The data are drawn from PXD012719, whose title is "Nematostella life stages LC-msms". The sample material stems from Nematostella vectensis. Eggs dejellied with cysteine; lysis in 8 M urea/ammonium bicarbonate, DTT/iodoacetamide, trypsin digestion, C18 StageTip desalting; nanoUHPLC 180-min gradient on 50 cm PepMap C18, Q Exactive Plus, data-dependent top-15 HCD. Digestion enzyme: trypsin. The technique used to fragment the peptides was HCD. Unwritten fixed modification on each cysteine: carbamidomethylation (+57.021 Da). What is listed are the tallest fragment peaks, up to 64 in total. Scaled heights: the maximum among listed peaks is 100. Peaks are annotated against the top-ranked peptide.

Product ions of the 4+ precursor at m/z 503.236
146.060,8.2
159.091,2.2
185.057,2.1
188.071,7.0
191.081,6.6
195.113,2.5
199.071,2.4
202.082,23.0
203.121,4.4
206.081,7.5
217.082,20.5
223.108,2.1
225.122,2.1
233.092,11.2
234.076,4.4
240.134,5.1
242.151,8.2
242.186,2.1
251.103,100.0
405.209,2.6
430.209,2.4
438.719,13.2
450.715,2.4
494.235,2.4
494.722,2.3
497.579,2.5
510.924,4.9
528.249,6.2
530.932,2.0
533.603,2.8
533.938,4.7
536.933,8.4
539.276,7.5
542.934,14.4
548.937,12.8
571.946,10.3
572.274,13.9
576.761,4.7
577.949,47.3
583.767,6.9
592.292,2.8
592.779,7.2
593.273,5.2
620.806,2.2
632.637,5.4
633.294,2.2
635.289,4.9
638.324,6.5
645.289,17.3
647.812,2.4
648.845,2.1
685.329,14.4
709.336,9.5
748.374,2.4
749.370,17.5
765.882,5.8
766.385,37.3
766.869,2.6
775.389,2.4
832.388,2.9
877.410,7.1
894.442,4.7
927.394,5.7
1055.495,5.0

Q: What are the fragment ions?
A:
576.76  y9++
645.29  y10++
709.34  y11++
765.88  y12++
510.92  y12+++
548.94  y13+++
577.95  y14+++
494.24  b8++
572.27  b9++
620.81  b10++
217.08  y2-H2O
251.10  a2
202.08  internal SN
242.19  internal LK

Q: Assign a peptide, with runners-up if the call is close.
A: DYSNLKHERPDYEKES (secure, 99%)